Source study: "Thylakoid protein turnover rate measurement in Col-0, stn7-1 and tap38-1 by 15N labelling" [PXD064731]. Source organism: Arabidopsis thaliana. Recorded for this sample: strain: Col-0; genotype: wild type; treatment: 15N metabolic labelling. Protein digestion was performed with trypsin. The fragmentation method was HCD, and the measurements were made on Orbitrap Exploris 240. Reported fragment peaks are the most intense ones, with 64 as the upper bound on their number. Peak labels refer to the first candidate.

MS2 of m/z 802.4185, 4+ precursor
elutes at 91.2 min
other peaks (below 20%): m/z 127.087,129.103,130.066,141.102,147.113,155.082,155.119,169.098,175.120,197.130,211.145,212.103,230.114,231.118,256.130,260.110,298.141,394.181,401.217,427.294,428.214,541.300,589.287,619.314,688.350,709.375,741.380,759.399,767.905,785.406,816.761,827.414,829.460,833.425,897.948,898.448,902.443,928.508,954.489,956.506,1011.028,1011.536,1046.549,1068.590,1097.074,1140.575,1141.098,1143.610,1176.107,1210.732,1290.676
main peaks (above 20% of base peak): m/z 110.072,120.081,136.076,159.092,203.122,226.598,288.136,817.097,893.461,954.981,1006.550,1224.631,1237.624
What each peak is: [(110.072, "Imm-H"), (120.081, "Imm-F"), (141.102, "internal PA-CO"), (159.092, "Imm-W"), (169.098, "internal PA"), (175.120, "y1"), (203.122, "a2"), (211.145, "internal LP"), (212.103, "internal QT-H2O"), (230.114, "internal QT"), (231.118, "b2"), (256.130, "internal PAS"), (288.136, "internal TW"), (401.217, "internal TWL"), (428.214, "internal PASTA"), (541.300, "internal PASTAL"), (709.375, "y6"), (741.380, "b6-H2O"), (767.905, "y13++"), (816.761, "y22+++"), (833.425, "y14++"), (893.461, "y8"), (897.948, "y15++"), (898.448, "y15++ isotope"), (954.489, "y16++"), (1006.550, "y9"), (1011.028, "y17++"), (1011.536, "y17++ isotope"), (1046.549, "y18++"), (1097.074, "y19++"), (1143.610, "y10"), (1176.107, "y21++"), (1224.631, "y22++"), (1290.676, "y11")]
Sequence: VMQTWLPASTALLEMMIFHLPSPHTAQR
How sure: very high
Precursor mass error: +6.5 ppm
Explained intensity: 60%
Backbone bonds with an ion: 16 of 27
Species: Arabidopsis thaliana
Precursor neutral mass: 3205.645 Da